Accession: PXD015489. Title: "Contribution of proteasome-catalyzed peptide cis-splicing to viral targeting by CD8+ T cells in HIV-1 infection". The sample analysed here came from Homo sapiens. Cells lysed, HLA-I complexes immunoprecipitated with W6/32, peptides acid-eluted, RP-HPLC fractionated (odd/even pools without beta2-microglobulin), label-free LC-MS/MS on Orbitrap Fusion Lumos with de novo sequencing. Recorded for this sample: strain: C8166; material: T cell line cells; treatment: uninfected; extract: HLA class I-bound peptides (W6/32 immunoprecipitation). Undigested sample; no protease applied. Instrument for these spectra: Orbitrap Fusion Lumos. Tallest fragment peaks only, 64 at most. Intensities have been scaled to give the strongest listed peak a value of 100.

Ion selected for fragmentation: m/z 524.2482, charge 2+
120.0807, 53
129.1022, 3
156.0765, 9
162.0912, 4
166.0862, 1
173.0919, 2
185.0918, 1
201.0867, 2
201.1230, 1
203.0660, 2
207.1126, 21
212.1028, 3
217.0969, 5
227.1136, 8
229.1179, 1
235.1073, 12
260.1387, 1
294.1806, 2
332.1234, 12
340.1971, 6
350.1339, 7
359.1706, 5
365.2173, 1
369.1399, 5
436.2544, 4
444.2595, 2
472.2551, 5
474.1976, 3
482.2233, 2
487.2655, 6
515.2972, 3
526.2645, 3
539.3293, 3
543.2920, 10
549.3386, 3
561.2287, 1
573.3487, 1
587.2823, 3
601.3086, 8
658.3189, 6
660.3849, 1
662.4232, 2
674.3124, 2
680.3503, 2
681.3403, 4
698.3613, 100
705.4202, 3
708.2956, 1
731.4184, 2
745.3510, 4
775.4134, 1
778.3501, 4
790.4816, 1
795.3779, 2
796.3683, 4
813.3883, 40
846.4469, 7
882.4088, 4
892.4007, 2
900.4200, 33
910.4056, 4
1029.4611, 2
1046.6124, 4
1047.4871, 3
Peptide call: FSDPNFLAH
Assignment confidence: almost certain
Mods: none | Formula: C49H66N12O14 | Calculated mass: 1046.4821 Da | Precursor mass error: -0.3 ppm | Intensity explained: 79% | From protein: 1-phosphatidylinositol 4,5-bisphosphate phosphodiesterase gamma-2 (PLCG2, P16885) | Location: 1142-1150 | Taxon: Homo sapiens | Measured neutral mass: 1046.482 Da | Order taken from the database: none
Annotated peaks:
| m/z | ion |
|---|---|
| 698.36 | y6 |
| 120.08 | Imm-F |
| 813.39 | y7 |
| 900.42 | y8 |
| 207.11 | a2 |
| 332.12 | b3-H2O |
| 235.11 | b2 |
| 543.29 | int. PNFLA |
| 156.08 | y1 |
| 227.11 | y2 |
| 601.31 | y5 |
| 350.13 | b3 |
| 487.27 | y4 |
| 340.20 | y3 |
| 359.17 | int. PNF |
| 217.10 | b2-H2O |
| 472.26 | int. PNFL |
| 882.41 | y8-H2O |
| 681.34 | y6-NH3 |
| 796.37 | y7-NH3 |
| 474.20 | int. DPNF |
| 212.10 | int. PN |
| 1047.49 | precursor |
| 795.38 | y7-H2O |
| 203.07 | int. SD |
| 561.23 | b5 |
| 708.30 | b6 |
Likely interfering peptide: EEQLIAAKF, 2+, precursor 524.79. Ions: y1 166.09, y2 294.18, y3 365.22, y4 436.25, y5 549.34, y6 662.42, y7 790.48